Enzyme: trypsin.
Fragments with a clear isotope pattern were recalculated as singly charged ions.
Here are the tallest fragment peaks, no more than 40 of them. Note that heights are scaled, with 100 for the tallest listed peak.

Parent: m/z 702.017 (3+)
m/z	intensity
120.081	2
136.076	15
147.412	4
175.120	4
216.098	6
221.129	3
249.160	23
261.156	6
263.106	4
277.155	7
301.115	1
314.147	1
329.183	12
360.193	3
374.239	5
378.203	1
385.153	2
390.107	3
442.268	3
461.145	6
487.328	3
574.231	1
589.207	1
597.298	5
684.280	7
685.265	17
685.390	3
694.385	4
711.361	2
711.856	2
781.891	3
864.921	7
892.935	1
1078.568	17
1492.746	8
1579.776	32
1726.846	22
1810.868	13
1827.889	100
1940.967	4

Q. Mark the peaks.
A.
  175.120 y(1) +R
  694.385 y(5)
  1078.568 y(8) +NRN
  597.298 y(9)^2 +D
  711.361 y(11)^2 +ID
  1492.746 y(12) +A
  1579.776 y(13) +S
  1726.846 y(14) +F
  1827.889 y(15) +T
  1940.967 y(16) +I
  277.155 b(2) +YI
  378.203 b(3) +T
  1810.868 y(15)-NH3
  360.193 b(3)-H2O
  249.160 a(2)
  120.081 immonium F
  136.076 immonium Y

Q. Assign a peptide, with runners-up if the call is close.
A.
  YITFSAIDDNRNPVHWR (99%)

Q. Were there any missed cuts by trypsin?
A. Yes: after R11 (1 in all).

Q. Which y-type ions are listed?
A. y1, y5, y8, y9, y11, y12, y13, y14, y15 and y16.

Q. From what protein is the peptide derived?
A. Uncharacterized protein LOC113496988 (LOC113496988, A0A7E5VVB0, Trichoplusia ni), residues 119 to 135.